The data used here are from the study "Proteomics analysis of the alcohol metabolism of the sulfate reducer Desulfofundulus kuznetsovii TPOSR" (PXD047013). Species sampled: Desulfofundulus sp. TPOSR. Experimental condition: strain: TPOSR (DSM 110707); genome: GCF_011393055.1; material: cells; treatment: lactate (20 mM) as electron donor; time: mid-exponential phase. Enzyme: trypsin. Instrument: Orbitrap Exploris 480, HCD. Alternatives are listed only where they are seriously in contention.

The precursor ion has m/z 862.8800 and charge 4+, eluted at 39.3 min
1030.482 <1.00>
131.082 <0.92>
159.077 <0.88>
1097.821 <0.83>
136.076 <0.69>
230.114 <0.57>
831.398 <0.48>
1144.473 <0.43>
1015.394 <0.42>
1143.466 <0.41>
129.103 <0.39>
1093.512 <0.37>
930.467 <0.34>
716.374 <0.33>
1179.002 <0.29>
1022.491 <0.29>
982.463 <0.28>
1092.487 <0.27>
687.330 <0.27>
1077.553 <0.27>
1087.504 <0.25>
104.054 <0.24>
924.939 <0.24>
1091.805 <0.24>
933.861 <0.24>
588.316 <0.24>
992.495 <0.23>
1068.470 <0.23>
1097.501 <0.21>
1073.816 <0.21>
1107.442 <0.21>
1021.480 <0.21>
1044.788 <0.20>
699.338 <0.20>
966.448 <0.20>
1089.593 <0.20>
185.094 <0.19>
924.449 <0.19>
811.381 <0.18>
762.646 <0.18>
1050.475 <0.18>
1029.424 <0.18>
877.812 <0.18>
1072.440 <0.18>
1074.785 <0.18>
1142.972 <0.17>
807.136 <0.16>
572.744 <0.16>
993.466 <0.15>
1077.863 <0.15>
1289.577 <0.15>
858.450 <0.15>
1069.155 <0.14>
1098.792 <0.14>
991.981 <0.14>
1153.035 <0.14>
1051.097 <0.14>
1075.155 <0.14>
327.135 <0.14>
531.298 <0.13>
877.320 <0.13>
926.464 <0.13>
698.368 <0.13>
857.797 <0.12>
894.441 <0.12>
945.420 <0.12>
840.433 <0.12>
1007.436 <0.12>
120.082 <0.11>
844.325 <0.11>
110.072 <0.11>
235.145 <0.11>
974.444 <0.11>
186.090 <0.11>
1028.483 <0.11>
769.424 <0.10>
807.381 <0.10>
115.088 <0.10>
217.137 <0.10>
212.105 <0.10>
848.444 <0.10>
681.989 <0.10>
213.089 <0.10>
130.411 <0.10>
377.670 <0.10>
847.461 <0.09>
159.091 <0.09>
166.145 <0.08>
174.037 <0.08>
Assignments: 531.30 (y4); 588.32 (y5 +G); 716.37 (y6 +Q); 831.40 (y7 +D); 930.47 (y8 +V); 848.44 (y15(2+)); 1030.48 (y18(2+) +PD(+37.95)N); 1087.50 (y19(2+) +N); 1153.04 (y20(2+) +M); 945.42 (y24(3+)); 1073.82 (y28(3+)); 1097.50 (y29(3+) +A); 159.08 (b2 +SA); 230.11 (b3 +A); 1029.42 (b10); 1144.47 (b11 +D); 572.74 (b11(2+)); 877.32 (b16(2+)); 933.86 (b17(2+) +L); 1015.39 (b18(2+) +Y); 1107.44 (b20(2+) +IA); 1142.97 (b21(2+) +A); 129.10 (y1-H2O); 698.37 (y6-H2O); 699.34 (y6-NH3); 1021.48 (y18-H2O(2+)); 212.11 (b3-H2O); 131.08 (a2); 186.09 (int(AN)); 104.05 (imm. M); 110.07 (imm. H); 136.08 (imm. Y); 159.09 (imm. W); 1143.47 (b21(2+) M+1)
Sequence: SAAANAEHNYDMNPDNLYIAAAYVDQGPTWK + a calcium ion in place of two protons (+37.947 Da) (site open) (confidence 90%)